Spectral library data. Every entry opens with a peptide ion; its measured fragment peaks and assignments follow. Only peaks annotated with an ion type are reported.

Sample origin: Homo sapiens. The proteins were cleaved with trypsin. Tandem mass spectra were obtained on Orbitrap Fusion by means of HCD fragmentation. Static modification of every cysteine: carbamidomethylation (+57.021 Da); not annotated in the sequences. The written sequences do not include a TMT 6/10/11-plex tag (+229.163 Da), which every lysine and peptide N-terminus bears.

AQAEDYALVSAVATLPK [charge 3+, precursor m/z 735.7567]
136.075 68 imm(Y)
230.170 80 tag ion
301.204 6 b1
376.275 53 y1
473.327 100 y2
586.412 7 y3
629.349 6 b4
744.370 39 b5
758.502 11 y5
907.433 23 b6
978.471 61 b7
1091.552 27 b8
Confidence: high, 99%